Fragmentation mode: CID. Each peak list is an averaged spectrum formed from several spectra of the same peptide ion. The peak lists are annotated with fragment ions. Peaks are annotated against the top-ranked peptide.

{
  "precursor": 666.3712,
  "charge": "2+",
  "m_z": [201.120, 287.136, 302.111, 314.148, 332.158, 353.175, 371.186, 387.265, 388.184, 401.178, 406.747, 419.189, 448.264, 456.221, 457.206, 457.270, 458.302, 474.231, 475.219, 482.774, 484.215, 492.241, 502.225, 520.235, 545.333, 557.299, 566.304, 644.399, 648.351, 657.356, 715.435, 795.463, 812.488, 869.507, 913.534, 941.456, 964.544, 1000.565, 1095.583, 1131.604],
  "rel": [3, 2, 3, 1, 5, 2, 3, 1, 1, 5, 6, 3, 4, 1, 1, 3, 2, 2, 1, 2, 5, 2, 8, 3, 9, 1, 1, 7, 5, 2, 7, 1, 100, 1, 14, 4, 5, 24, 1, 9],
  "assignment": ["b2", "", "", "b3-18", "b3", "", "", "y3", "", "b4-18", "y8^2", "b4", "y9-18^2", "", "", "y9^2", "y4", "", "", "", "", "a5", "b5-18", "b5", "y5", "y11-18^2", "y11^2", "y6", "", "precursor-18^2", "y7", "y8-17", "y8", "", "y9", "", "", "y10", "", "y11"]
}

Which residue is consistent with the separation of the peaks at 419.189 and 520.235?
Taking the difference yields 101.046, in agreement with threonine (T), residue mass 101.048.

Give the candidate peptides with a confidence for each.
1. SLMSTPAVSAVIR (secure, 99%)

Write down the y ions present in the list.
y3, y4, y5, y6, y7, y8, y9, y10 and y11.

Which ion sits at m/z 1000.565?
m/z 1000.565 = y10; the last 10 residues (STPAVSAVIR), charge 1+.